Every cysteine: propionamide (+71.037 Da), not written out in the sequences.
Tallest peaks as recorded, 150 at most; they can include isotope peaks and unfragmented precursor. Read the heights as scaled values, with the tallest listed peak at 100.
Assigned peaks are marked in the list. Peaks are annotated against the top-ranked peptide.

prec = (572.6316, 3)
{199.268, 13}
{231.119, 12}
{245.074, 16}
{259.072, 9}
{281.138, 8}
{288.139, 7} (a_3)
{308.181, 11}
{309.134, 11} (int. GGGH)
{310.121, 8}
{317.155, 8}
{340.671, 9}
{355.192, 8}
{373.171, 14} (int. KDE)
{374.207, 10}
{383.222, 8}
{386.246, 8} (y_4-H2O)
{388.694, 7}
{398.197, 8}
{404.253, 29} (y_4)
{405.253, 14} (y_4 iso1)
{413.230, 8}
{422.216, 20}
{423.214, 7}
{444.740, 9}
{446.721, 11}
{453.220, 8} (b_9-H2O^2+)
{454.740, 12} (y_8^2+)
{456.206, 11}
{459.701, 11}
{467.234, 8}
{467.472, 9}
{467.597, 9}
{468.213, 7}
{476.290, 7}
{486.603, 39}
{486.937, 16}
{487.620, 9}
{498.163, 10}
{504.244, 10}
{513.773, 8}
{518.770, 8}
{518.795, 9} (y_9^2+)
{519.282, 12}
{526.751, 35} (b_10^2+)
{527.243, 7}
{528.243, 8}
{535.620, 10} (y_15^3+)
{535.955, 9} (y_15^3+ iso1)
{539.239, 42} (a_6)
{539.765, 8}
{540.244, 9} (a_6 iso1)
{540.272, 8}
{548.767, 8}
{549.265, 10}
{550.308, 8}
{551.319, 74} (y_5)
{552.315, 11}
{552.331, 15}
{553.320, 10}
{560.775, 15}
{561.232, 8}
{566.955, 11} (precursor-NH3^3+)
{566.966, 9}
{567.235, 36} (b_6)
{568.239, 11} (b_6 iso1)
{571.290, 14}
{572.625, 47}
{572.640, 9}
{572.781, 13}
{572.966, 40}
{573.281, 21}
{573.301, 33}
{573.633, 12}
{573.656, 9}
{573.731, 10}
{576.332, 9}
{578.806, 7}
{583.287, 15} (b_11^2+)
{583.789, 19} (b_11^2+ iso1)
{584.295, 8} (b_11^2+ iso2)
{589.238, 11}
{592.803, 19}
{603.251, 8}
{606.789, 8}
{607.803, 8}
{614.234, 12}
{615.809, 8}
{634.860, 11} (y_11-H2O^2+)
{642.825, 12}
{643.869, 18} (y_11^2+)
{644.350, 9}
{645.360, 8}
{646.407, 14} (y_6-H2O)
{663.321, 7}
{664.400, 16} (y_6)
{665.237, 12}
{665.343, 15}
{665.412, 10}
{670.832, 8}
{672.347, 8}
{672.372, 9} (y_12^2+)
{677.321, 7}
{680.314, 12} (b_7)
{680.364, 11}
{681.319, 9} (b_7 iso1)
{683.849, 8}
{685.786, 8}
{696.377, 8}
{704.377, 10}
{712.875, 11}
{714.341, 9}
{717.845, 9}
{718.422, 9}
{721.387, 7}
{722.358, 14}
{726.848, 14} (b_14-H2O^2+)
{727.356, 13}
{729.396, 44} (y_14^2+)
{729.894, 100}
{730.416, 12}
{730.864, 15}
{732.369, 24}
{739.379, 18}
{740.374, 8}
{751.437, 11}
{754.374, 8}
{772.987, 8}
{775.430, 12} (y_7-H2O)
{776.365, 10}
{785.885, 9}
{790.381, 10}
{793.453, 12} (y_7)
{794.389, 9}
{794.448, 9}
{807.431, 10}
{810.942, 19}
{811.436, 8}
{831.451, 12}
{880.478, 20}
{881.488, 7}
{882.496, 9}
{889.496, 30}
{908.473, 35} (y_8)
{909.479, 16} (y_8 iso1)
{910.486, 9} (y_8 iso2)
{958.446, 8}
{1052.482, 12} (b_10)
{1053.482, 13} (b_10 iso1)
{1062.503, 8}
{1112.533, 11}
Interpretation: [Glu->pyro-Glu]-EFGGGHIKDELFGTVK, 0.75; something unlisted, 0.25
Observed mass: 1714.873 Da

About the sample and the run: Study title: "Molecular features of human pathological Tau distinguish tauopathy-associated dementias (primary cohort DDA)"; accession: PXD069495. The sample material stems from Homo sapiens. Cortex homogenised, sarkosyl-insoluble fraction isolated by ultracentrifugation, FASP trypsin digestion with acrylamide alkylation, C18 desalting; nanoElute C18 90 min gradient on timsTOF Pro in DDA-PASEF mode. The proteins underwent trypsin digestion. Data were collected on timsTOF Pro.